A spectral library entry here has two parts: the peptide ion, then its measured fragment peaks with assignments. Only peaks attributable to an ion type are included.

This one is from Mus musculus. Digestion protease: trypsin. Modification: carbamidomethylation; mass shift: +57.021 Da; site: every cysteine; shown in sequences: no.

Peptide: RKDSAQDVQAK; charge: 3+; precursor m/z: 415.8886
pico m/z 101.071, int. 22 <imm(Q)>; pico m/z 112.087, int. 11 <imm(R-NH3)>; pico m/z 129.102, int. 100 <y1-H2O>; pico m/z 130.086, int. 32 <y1-NH3>; pico m/z 147.112, int. 39 <y1>; pico m/z 200.139, int. 11 <y2-H2O>; pico m/z 218.150, int. 28 <y2>; pico m/z 244.130, int. 15 <b4^2>; pico m/z 270.649, int. 11 <b5-H2O^2>; pico m/z 279.650, int. 9 <b5^2>;
pico m/z 329.181, int. 15 <y3-NH3>; pico m/z 335.676, int. 14 <y6-H2O^2>; pico m/z 343.160, int. 16 <internal QDV>; pico m/z 346.208, int. 18 <y3>; pico m/z 400.228, int. 12 <b3>; pico m/z 401.194, int. 29 <b7^2>; pico m/z 410.215, int. 36 <prec-NH3^3>; pico m/z 445.277, int. 18 <y4>; pico m/z 450.727, int. 13 <b8^2>; pico m/z 558.301, int. 10 <b5>;
pico m/z 560.302, int. 50 <y5>; pico m/z 671.331, int. 20 <y6-NH3>; pico m/z 688.357, int. 11 <y6>; pico m/z 801.376, int. 14 <b7>
Confidence in the match: very high, 99%

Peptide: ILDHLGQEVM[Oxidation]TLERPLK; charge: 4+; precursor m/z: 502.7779
pico m/z 101.071, int. 13 <imm(Q)>; pico m/z 102.056, int. 28 <imm(E)>; pico m/z 110.071, int. 70 <imm(H)>; pico m/z 129.102, int. 50 <y1-H2O>; pico m/z 130.086, int. 38 <y1-NH3>; pico m/z 147.113, int. 47 <y1>; pico m/z 199.180, int. 65 <a2>; pico m/z 227.175, int. 15 <b2>; pico m/z 315.129, int. 15 <internal GQE>; pico m/z 357.249, int. 20 <y3>;
pico m/z 366.177, int. 85 <internal LDH>; pico m/z 428.766, int. 12 <y7^2>; pico m/z 451.264, int. 16 <a4>; pico m/z 479.262, int. 35 <b4>; pico m/z 493.277, int. 23 <y8-H2O^2>; pico m/z 513.349, int. 24 <y4>; pico m/z 556.303, int. 23 <y14^3>; pico m/z 642.395, int. 68 <y5>; pico m/z 676.878, int. 16 <y12-CH4SO^2>; pico m/z 700.370, int. 13 <y12-NH3^2>;
pico m/z 708.878, int. 29 <y12^2>; pico m/z 755.476, int. 60 <y6>; pico m/z 765.417, int. 21 <y13^2>; pico m/z 777.424, int. 15 <b7>; pico m/z 856.524, int. 100 <y7>; pico m/z 906.466, int. 16 <b8>; pico m/z 939.561, int. 54 <y8-CH4SO>; pico m/z 1003.556, int. 41 <y8>
Confidence in the match: very high, 99%

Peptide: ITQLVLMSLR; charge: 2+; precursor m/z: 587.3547
pico m/z 101.071, int. 33 <imm(Q)>; pico m/z 158.092, int. 5 <y1-NH3>; pico m/z 173.128, int. 5 <internal SL-CO>; pico m/z 175.119, int. 24 <y1>; pico m/z 185.164, int. 6 <internal LV-CO>; pico m/z 187.144, int. 30 <a2>; pico m/z 197.128, int. 31 <b2-H2O>; pico m/z 201.123, int. 7 <internal SL>; pico m/z 213.161, int. 6 <internal LV>; pico m/z 214.155, int. 12 <internal QL-CO>;
pico m/z 215.139, int. 15 <b2>; pico m/z 230.113, int. 26 <internal TQ>; pico m/z 242.150, int. 10 <internal QL>; pico m/z 288.203, int. 7 <y2>; pico m/z 325.187, int. 32 <b3-H2O>; pico m/z 341.219, int. 5 <internal QLV>; pico m/z 343.198, int. 25 <b3>; pico m/z 358.211, int. 5 <y3-NH3>; pico m/z 375.235, int. 20 <y3>; pico m/z 442.263, int. 5 <internal TQLV>;
pico m/z 456.282, int. 9 <b4>; pico m/z 471.285, int. 26 <y8-H2O^2>; pico m/z 506.275, int. 45 <y4>; pico m/z 619.359, int. 81 <y5>; pico m/z 718.427, int. 100 <y6>; pico m/z 831.511, int. 85 <y7>; pico m/z 959.570, int. 57 <y8>; pico m/z 1060.621, int. 24 <y9>
Confidence in the match: very high, 99%